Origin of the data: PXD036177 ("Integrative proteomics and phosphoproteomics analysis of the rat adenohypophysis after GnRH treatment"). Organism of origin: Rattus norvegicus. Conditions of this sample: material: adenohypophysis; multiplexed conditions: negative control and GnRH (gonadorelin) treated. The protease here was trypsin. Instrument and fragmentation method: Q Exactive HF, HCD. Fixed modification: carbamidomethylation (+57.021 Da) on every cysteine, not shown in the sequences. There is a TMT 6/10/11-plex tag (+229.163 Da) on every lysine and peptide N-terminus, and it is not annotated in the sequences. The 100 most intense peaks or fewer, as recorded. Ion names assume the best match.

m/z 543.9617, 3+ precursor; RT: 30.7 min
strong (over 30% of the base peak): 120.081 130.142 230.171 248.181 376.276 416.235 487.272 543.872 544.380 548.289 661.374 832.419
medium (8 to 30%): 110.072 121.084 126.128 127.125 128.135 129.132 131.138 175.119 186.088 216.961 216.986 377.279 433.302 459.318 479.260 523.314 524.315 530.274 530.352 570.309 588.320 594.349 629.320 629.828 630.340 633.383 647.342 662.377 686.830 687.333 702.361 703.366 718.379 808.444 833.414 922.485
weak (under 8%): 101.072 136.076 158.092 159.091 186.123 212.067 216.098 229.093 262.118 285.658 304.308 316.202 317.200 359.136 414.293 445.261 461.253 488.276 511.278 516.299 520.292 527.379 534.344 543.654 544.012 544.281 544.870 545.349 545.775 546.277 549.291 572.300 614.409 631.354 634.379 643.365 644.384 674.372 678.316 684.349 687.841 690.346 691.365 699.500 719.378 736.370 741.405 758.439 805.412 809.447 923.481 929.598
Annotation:
y1	376.276
y2	523.314
y3	594.349
b1	317.200
b3	461.253
b4	548.289
b5	661.374
b6	808.444
b7	922.485
y2-CH4SO	459.318
y3-CH4SO	530.352
y4-NH3	691.365
y5-CH4SO	758.439
y5-NH3	805.412
b4-H2O	530.274
b5-H2O	643.365
a4	520.292
Imm-F	120.081
cleaved tag	230.171
tag reporter	126.128
tag reporter	127.125
tag reporter	128.135
tag reporter	129.132
tag reporter	130.142
tag reporter	131.138
Imm-F iso1	121.084
y1 iso1	377.279
y2 iso1	524.315
b4 iso1	549.291
b5 iso1	662.377
b6 iso1	809.447
b7 iso1	923.481
Leading candidate: SSGSLFNNAM[+15.9949]K
Certainty: 99%
Modified residues: oxidation on M10
Formula: C64[13C]8H118N16[15N]2O22S
Matched intensity: 48%
Precursor neutral mass: 1628.863 Da
Order taken from the database: S2-G3